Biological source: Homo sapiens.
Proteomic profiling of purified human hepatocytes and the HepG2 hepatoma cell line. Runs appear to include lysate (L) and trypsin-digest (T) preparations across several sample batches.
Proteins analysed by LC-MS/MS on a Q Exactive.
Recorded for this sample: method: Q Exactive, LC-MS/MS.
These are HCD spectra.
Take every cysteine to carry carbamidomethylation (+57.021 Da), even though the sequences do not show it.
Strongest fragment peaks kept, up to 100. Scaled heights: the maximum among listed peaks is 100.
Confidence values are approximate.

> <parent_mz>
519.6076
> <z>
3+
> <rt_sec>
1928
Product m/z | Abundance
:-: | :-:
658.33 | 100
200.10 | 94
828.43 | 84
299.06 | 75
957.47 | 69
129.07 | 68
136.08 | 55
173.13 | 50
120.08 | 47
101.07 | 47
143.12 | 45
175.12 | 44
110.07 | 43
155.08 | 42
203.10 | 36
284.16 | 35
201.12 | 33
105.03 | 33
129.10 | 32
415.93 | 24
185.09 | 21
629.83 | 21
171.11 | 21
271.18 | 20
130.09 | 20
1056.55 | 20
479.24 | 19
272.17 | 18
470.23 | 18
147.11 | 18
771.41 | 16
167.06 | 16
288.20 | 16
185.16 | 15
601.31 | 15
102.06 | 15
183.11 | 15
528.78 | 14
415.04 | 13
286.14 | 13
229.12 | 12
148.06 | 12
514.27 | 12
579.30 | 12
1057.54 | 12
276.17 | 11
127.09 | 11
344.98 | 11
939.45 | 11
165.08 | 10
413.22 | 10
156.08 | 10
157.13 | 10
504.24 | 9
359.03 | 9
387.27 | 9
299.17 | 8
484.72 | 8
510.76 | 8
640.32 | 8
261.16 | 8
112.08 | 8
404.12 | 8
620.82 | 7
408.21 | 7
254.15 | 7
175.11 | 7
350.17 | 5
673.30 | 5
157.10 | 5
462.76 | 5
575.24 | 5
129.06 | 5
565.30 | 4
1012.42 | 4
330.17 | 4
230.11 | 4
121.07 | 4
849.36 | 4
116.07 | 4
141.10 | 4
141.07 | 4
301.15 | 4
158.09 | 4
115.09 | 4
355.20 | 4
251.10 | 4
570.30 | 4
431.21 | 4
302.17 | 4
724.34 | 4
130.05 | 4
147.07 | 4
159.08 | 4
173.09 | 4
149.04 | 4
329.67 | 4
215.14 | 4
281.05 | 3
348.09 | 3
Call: GAAVTTVEGIGSTHTR - 99%
Modified residues: none | Chemical formula: C64H109N21O24 | Intensity explained: 62% | Cleavages seen: 14 of 15 | From protein: Aldehyde oxidase (AOX1, Q06278) | Species: Homo sapiens | Residues whose order the peaks leave open: G1-A2
Peak assignments: 101.07 a2+, 102.06 Imm-E, 110.07 Imm-H, 129.07 b2+, 143.12 internal-AV-CO, 158.09 y1-NH3+, 171.11 internal-AV, 173.13 internal-VT-CO, 175.11 internal-TT-CO, 175.12 y1+, 183.11 internal-VT-H2O, 185.09 internal-TT-H2O, 200.10 b3+, 201.12 internal-VT, 203.10 internal-TT, 229.12 internal-VE, 271.18 a4+, 276.17 y2+, 284.16 internal-VTT-H2O, 286.14 internal-VEG, 299.17 b4+, 301.15 y5++, 302.17 internal-VTT, 329.67 y6++, 330.17 internal-TVE, 413.22 y3+, 431.21 internal-TTVE, 470.23 y9-H2O++, 479.24 y9++, 514.27 y4+, 528.78 y10++, 570.30 y11-H2O++, 579.30 y11++, 601.31 y5+, 620.82 y12-H2O++, 629.83 y12++, 640.32 y6-H2O+, 658.33 y6+, 771.41 y7+, 828.43 y8+, 939.45 y9-H2O+, 957.47 y9+, 1056.55 y10+